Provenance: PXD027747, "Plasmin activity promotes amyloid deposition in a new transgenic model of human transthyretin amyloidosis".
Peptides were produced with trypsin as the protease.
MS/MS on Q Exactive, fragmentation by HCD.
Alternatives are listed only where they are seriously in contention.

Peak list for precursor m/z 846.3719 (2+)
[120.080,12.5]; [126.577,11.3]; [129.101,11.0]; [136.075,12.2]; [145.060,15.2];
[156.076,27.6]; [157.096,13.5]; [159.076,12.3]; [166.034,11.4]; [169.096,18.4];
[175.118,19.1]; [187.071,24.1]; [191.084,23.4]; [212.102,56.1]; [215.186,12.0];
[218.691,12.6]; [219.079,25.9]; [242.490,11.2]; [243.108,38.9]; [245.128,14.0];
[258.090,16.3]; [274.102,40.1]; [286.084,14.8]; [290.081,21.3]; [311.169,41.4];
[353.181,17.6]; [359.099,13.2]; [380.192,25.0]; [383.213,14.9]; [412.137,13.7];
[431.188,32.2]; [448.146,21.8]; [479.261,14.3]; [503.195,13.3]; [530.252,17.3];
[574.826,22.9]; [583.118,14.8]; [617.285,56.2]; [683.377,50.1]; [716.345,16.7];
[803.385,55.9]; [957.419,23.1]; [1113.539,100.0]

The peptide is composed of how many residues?
It has 17 residues.

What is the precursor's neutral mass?
1690.729 Da = 2 × (m/z − 1.00728).

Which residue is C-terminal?
H, histidine.

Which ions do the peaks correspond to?
156.076 y(1), 243.108 y(2), 431.188 y(4), 530.252 y(5), 617.285 y(6), 716.345 y(7), 803.385 y(8), 1113.539 y(11), 219.079 b(2), 258.090 b(3)-H2O, 191.084 a(2), 274.102 int(SGE), 290.081 int(GEC), 311.169 int(PNV)

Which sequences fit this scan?
MSGECAPNVSVSVSTSH - secure, 99%

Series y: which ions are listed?
y1, y2, y4, y5, y6, y7, y8 and y11.

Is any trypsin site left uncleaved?
No.